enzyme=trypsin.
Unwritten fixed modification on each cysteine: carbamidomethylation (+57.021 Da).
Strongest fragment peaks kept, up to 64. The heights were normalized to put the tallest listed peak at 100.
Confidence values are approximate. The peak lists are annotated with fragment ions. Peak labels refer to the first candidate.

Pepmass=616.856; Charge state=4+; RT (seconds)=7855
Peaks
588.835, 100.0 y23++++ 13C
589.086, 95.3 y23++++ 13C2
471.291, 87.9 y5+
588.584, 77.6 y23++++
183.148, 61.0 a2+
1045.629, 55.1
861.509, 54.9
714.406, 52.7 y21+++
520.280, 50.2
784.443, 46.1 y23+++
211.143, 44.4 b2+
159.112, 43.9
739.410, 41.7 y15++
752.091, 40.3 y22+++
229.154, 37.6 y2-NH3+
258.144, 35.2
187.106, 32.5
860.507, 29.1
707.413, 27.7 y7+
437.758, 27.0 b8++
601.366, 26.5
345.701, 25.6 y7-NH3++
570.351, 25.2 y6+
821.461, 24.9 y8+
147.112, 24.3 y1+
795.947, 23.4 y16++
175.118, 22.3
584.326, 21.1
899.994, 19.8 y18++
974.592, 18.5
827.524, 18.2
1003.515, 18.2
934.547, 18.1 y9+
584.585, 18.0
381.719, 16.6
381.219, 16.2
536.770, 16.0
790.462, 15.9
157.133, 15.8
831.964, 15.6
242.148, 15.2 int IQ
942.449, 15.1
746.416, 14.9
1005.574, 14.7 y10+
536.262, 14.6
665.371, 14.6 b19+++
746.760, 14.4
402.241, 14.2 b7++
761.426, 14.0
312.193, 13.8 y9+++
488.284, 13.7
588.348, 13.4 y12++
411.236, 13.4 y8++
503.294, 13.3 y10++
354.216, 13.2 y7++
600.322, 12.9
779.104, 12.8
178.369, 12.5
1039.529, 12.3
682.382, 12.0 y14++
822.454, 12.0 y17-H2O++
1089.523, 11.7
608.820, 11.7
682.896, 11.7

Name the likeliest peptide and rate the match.
* IPLTIQHALNSTGIALNHVPAGVK, very high